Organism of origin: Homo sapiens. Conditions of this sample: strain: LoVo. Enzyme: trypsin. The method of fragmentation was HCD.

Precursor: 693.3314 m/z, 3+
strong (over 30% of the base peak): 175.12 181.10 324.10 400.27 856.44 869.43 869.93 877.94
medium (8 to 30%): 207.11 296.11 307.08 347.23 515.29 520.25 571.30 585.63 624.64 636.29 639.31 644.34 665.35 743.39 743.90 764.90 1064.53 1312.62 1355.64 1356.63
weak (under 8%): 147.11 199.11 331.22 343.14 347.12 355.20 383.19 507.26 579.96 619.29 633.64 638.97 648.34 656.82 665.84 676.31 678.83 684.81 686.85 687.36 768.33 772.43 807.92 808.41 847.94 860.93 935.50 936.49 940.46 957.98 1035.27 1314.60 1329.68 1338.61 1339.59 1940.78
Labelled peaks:
y(1) +R: 175.12
y(3) +PK: 400.27
y(4) +D: 515.29
y(5) +E: 644.34
y(6) +K: 772.43
y(8) +EY: 1064.53
y(10) +HK: 1329.68
y(10)^2: 665.35
y(12)^2 +GV: 743.39
y(13)^2 +E: 807.92
y(14)^2 +P: 856.44
y(15)^3 +C[Carbamidomethyl]: 624.64
y(14)-NH3^2: 847.94
internal-PEGV: 383.19
internal-PEGVH: 520.25
y(12)^2+i: 743.90
Sequence: [Carbamyl]-YC[Carbamidomethyl]PEGVHKEYKEDPKR
Match confidence: 0.99
PTMs: carbamylation on the N-terminus and carbamidomethylation on C2
Elemental formula: C90H136N26O29S
Intensity explained: 35%
Protein match: Serine/threonine-protein kinase VRK1 (VRK1, Q99986)
Species: Homo sapiens
Neutral mass: 2076.972 Da
Stretches of unproven order: G5-V6, H7-K8, E9-Y10, P14-K15